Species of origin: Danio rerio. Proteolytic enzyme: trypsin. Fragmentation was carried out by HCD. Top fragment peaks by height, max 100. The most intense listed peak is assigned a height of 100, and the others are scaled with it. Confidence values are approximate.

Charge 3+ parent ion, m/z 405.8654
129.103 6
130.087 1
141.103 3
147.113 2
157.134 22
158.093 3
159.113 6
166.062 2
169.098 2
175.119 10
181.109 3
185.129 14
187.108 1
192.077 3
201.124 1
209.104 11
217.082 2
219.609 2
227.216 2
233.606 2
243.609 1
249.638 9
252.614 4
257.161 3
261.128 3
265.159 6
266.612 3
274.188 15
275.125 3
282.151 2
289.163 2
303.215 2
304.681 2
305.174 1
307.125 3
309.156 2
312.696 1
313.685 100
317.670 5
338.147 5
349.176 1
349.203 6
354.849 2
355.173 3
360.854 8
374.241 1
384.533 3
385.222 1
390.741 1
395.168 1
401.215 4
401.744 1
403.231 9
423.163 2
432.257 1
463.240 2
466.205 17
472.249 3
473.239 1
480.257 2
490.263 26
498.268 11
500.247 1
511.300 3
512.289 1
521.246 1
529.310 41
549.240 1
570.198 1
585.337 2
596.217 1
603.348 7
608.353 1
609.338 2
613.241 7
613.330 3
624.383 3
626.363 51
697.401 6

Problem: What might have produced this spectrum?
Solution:
1. AHEQM[Oxidation]LSEVR | near certain, 99%

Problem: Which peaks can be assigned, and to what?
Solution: y1-NH3 158.093, y1 175.119, a2 181.109, b2 209.104, b4²⁺ 233.606, y2-NH3 257.161, y2 274.188, b5²⁺ 307.125, b3 338.147, precursor-CH4SO³⁺ 384.533, y3-H2O 385.222, internal-HEQ 395.168, y3 403.231, b4 466.205, y4-H2O 472.249, y4-NH3 473.239, y4 490.263, b5-CH4SO 549.240, y5-H2O 585.337, b5-NH3 596.217, y5 603.348, b5 613.241

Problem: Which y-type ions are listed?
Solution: y1, y2, y3, y4 and y5.

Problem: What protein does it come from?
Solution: Myosin-9a isoform X1 (myh9a, A0A8M2BD16), residues 1186 to 1195.

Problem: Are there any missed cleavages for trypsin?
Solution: Count: 0.

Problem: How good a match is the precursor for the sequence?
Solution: +2.5 ppm, based on a calculated m/z of 405.8644.